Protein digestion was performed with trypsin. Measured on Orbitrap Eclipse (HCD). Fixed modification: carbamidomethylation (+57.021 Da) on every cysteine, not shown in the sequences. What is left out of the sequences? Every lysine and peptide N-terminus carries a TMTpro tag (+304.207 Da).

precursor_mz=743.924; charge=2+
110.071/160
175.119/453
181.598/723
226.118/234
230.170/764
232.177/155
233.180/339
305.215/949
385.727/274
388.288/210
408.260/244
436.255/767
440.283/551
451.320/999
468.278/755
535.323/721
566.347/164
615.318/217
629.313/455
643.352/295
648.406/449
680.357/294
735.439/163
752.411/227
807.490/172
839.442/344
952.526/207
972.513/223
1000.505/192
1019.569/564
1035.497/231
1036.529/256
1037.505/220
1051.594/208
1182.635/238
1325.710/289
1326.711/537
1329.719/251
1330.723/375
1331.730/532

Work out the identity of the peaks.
{"y1": 451.320, "y2": 566.347, "y4": 752.411, "y5": 839.442, "y6": 952.526, "y7": 1051.594, "b1": 436.255, "b2": 535.323, "b3": 648.406, "b4": 735.439, "b7": 1036.529, "a1": 408.260, "intact tag": 305.215}

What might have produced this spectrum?
MVLSGEDK 99%

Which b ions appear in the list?
b1, b2, b3, b4 and b7.

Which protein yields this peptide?
Hemoglobin subunit alpha (Hba, P01942), residues 1 to 8; number of other genes with the same peptide: 7.